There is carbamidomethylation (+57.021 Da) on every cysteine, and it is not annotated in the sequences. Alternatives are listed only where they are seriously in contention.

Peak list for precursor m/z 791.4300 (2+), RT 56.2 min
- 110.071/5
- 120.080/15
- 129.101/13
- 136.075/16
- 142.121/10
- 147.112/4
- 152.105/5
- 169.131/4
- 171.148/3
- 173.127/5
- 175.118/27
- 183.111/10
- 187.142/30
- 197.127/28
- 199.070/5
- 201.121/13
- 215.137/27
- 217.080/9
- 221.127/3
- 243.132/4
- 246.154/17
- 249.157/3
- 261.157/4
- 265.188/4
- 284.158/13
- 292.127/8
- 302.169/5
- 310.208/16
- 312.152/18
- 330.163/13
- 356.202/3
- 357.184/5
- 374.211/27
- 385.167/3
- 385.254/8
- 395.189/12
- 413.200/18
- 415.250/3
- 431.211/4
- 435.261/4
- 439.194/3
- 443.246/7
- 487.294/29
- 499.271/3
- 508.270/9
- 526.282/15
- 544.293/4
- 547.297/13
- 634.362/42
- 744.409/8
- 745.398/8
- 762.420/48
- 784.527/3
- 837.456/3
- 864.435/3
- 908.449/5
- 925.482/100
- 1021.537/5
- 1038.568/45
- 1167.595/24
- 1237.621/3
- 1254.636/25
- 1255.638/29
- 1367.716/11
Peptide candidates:
  LTLSEIYQFLQAR	near certain, 99%
PTMs: none | Calculated mass: 1580.8562 Da | Share of listed intensity explained: 81% | Cleavages seen: 11 of 12 | Source protein: Forkhead box protein F2 (FOXF2, Q12947) | Species: Homo sapiens | Neutral mass: 1580.845 Da
Assigned peaks: 120.080 F immonium, 136.075 Y immonium, 173.127 internal LS-28, 175.118 y1, 183.111 internal LS-18, 187.142 a2, 197.127 b2-18, 199.070 internal SE-18, 201.121 internal LS, 215.137 b2, 217.080 internal SE, 243.132 internal EI, 246.154 y2, 261.157 internal FL, 284.158 internal TLS-18, 292.127 internal YQ, 302.169 internal TLS, 310.208 b3-18, 312.152 internal LSE-18, 330.163 internal LSE, 356.202 y3-18, 357.184 y3-17, 374.211 y3, 415.250 b4, 431.211 internal TLSE, 439.194 internal YQF, 443.246 internal LSEI, 487.294 y4, 526.282 b5-18, 544.293 b5, 634.362 y5, 745.398 y6-17, 762.420 y6, 908.449 y7-17, 925.482 y7, 1021.537 y8-17, 1038.568 y8, 1237.621 y10-17, 1254.636 y10, 1255.638 y10 M+1, 1367.716 y11

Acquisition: Sample: Homo sapiens. For digestion, trypsin was used. Peptides were fragmented with HCD.